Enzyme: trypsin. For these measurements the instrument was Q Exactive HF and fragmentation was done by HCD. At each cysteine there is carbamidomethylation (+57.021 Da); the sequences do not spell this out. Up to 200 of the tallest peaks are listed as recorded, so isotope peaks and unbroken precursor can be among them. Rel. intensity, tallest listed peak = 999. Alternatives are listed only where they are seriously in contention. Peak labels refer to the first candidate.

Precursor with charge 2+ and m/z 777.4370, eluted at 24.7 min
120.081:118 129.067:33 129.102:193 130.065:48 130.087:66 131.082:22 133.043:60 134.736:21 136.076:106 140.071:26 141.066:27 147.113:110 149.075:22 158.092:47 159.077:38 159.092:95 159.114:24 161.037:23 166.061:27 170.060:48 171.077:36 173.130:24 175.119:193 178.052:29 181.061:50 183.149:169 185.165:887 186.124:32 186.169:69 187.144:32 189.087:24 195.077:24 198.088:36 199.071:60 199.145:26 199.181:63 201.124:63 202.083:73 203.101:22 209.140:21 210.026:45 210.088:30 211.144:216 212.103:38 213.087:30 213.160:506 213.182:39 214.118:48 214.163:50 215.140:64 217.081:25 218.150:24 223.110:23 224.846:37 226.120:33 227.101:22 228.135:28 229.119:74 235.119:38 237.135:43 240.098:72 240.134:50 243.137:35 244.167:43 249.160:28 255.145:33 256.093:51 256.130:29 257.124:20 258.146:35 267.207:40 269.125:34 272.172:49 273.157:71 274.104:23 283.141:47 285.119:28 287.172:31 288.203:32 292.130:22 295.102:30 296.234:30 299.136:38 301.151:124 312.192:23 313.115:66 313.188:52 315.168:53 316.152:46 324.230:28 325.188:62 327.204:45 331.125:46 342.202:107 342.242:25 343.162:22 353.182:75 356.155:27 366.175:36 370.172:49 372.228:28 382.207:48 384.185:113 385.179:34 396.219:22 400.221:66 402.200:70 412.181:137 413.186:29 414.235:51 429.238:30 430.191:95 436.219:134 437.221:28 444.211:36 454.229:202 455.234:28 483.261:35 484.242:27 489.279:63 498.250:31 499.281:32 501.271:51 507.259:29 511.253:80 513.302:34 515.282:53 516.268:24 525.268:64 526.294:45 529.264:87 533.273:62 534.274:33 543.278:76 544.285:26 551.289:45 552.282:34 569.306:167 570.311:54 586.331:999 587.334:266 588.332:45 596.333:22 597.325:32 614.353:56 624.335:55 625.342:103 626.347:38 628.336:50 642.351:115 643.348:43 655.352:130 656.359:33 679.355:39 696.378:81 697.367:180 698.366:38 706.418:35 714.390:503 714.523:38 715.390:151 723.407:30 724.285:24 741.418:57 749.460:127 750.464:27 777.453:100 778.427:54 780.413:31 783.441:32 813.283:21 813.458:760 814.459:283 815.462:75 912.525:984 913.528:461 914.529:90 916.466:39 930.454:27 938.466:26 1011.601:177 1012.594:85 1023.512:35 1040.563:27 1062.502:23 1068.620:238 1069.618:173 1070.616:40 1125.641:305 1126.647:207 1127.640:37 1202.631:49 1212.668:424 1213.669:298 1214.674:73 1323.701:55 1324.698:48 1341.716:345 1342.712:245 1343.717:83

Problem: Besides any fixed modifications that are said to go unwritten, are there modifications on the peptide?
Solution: No, there is none to report.

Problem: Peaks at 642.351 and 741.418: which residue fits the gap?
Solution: The match is valine (V): gap 99.067, residue mass 99.068.

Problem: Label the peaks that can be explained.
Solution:
* 175.119 = y1
* 288.203 = y2
* 489.279 = y5
* 586.331 = y6
* 714.390 = y7
* 813.458 = y8
* 912.525 = y9
* 1011.601 = y10
* 1068.620 = y11
* 1125.641 = y12
* 1212.668 = y13
* 1341.716 = y14
* 213.160 = b2
* 342.202 = b3
* 429.238 = b4
* 543.278 = b6
* 642.351 = b7
* 741.418 = b8
* 158.092 = y1-NH3
* 569.306 = y6-NH3
* 696.378 = y7-H2O
* 697.367 = y7-NH3
* 526.294 = y11-NH3 2+
* 1323.701 = y14-H2O
* 525.268 = b6-H2O
* 624.335 = b7-H2O
* 723.407 = b8-H2O
* 185.165 = a2
* 515.282 = a6
* 614.353 = a7
* 173.130 = internal SL-CO
* 189.087 = internal ES-CO
* 199.071 = internal ES-H2O
* 199.145 = internal VV
* 201.124 = internal SL
* 202.083 = internal SGG
* 212.103 = internal PGG
* 214.118 = internal GGV
* 217.081 = internal ES
* 226.120 = internal QP
* 228.135 = internal VQ
* 229.119 = internal VE
* 240.134 = internal GSL-H2O
* 256.093 = internal ESG-H2O
* 258.146 = internal GSL
* 274.104 = internal ESG
* 283.141 = internal QPG
* 299.136 = internal PGGS
* 301.151 = internal SGGV
* 313.188 = internal GGVV
* 315.168 = internal GGSL
* 316.152 = internal VES
* 325.188 = internal VQP
* 327.204 = internal VVQ
* 331.125 = internal ESGG
* 382.207 = internal VQPG
* 186.169 = a2 13C
* 214.163 = b2 13C
* 544.285 = b6 13C
* 570.311 = y6-NH3 13C
* 587.334 = y6 13C
* 643.348 = b7 13C
* 698.366 = y7-NH3 13C
* 715.390 = y7 13C
* 814.459 = y8 13C
* 815.462 = y8 13C2
* 913.528 = y9 13C
* 914.529 = y9 13C2
* 1069.618 = y11 13C
* 1070.616 = y11 13C2
* 1126.647 = y12 13C
* 1213.669 = y13 13C
* 1214.674 = y13 13C2
* 1324.698 = y14-H2O 13C
* 1342.712 = y14 13C
* 1343.717 = y14 13C2

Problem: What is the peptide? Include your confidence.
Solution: LVESGGVVVQPGGSLR (very strong)

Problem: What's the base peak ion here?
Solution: That peak, m/z 586.331, is y6: the last 6 residues (PGGSLR), charge 1+.